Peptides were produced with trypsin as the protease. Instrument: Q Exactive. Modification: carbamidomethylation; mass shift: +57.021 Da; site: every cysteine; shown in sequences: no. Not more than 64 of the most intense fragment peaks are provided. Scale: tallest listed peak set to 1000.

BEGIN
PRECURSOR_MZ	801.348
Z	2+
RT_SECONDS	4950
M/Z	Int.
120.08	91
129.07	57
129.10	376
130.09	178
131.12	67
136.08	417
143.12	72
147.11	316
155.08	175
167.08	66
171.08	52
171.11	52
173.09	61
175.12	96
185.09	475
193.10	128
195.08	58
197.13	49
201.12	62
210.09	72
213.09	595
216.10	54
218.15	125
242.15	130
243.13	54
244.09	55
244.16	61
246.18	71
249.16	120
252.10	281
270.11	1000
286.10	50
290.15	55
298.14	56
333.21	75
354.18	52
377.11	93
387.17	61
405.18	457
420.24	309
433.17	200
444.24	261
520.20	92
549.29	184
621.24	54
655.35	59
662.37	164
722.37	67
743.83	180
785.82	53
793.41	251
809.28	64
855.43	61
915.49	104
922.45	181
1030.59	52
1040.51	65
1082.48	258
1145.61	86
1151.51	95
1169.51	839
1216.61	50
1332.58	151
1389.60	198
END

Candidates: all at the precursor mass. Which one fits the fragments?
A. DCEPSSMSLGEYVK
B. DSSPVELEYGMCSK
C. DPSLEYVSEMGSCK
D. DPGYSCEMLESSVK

D, DPGYSCEMLESSVK. How many b and y ions does each candidate match? 3 for A, 2 for B, 5 for C and 18 for D.

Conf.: firm, 99%
Explained peaks: 129.10 -> y1-H2O, 130.09 -> y1-NH3, 136.08 -> Y immonium, 147.11 -> y1, 155.08 -> int. PG, 185.09 -> a2, 195.08 -> b2-H2O, 213.09 -> b2, 243.13 -> int. LE, 246.18 -> y2, 252.10 -> b3-H2O, 270.11 -> b3, 333.21 -> y3, 377.11 -> int. SCE, 405.18 -> a4, 420.24 -> y4, 433.17 -> b4, 520.20 -> b5, 549.29 -> y5, 662.37 -> y6, 743.83 -> y13++, 793.41 -> y7, 809.28 -> b7, 922.45 -> y8, 1082.48 -> y9, 1151.51 -> y10-H2O, 1169.51 -> y10, 1332.58 -> y11, 1389.60 -> y12